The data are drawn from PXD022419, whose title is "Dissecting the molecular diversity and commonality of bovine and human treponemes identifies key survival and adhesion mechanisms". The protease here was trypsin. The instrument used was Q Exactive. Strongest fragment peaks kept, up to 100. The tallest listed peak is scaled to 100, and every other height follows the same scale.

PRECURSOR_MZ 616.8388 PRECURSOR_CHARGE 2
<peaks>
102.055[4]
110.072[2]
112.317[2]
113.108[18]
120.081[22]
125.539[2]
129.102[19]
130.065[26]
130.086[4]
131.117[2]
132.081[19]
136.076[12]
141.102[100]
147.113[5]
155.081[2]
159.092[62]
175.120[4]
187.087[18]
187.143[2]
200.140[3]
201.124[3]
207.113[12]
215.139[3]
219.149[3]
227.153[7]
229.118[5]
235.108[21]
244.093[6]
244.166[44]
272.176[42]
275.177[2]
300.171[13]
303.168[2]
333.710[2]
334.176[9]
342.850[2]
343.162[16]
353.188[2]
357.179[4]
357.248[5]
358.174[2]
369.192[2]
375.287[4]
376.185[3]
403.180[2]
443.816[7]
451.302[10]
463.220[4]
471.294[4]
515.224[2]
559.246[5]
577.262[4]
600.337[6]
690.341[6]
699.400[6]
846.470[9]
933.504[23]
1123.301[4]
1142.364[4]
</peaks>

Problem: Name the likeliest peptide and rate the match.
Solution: IWSFVENLPK (99%)

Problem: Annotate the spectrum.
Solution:
immonium W	159.092
y2	244.166
a2	272.176
y8	933.504
immonium F	120.081
y1-H2O	129.102
int. VEN	343.162
b2	300.171
y7	846.470
int. SFV	334.176
y6	699.400
y5	600.337
y1	147.113
y3	357.248
int. SFVE	463.220
y4	471.294
int. ENL	357.179
y1-NH3	130.086
immonium E	102.055
int. FVE	376.185
int. FVE-H2O	358.174
b3-H2O	369.192